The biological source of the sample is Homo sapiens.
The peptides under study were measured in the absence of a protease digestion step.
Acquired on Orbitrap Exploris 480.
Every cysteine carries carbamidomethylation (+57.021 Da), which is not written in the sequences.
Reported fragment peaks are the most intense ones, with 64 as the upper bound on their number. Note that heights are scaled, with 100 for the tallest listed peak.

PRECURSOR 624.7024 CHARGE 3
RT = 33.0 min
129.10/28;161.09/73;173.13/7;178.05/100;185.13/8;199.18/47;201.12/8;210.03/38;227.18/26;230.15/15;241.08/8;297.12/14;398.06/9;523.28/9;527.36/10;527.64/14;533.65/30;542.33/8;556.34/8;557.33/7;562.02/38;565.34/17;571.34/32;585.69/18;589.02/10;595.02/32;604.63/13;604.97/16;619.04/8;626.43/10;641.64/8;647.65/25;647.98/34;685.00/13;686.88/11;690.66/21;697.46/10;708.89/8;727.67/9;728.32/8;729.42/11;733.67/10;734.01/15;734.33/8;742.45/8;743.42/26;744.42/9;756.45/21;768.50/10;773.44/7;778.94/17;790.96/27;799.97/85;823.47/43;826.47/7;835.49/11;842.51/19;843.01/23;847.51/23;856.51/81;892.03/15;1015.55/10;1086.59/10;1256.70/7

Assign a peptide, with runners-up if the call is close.
  LITKAVAASKERSGVSLAA, probability 0.99

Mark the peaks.
161.09 (y(2)+) | 708.89 (y(15)++) | 823.47 (y(17)++) | 227.18 (b(2)+) | 527.36 (b(5)+) | 626.43 (b(6)+) | 697.46 (b(7)+) | 768.50 (b(8)+) | 756.45 (b(15)++) | 799.97 (b(16)++) | 856.51 (b(17)++) | 892.03 (b(18)++) | 1086.59 (y(11)-H2O+) | 790.96 (b(16)-H2O++) | 847.51 (b(17)-H2O++) | 199.18 (a(2)+)

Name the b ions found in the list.
b2, b5, b6, b7, b8, b15, b16, b17 and b18.